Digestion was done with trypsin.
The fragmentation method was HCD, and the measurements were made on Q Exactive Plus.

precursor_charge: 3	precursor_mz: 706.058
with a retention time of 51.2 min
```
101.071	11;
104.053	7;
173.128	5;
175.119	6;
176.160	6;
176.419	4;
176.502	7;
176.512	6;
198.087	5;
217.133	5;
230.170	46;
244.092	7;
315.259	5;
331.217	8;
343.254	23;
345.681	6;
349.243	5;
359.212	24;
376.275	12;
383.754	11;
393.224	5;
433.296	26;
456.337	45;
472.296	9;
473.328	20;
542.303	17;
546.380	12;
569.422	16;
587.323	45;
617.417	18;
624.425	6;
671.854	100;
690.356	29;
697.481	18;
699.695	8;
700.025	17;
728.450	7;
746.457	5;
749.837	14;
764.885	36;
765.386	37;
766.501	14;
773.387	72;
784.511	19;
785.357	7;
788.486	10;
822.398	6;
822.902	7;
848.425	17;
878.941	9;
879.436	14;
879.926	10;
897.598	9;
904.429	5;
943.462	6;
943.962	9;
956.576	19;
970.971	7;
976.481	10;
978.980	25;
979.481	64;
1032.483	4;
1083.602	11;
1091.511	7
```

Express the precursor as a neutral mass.
Evaluating 3 × (m/z − 1.00728) gives 2115.152 Da.

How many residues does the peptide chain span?
Number of residues: 18.

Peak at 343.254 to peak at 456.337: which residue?
Between the peaks lies a gap of 113.083, matching leucine or isoleucine (L/I), for which the residue mass is 113.084.

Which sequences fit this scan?
(+229.16)-LILQSLQDGAGTPAEAFR 99%

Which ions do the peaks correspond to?
- 773.387: y7-H2O
- 230.170: cleaved tag
- 456.337: b2
- 690.356: y6
- 343.254: b1
- 784.511: b5
- 697.481: b4
- 848.425: y8
- 569.422: b3
- 879.436: y17-NH3++ M+1
- 766.501: b5-H2O
- 101.071: immonium Q
- 976.481: y10
- 878.941: y17-NH3++
- 897.598: b6
- 1091.511: y11
- 822.902: y16-NH3++ M+1
- 244.092: internal DGA
- 822.398: y16-NH3++
- 345.681: y6++
- 175.119: y1
- 393.224: y3
- 315.259: a1

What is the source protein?
DUF1835 domain-containing protein (DQK91_04515, A0A6P1ZK08), residues 221 to 238; it is shared, with other genes numbering 1.

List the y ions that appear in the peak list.
y1, y3, y6, y8, y10 and y11.

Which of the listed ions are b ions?
b1, b2, b3, b4, b5 and b6.

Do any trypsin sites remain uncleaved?
No missed cleavages.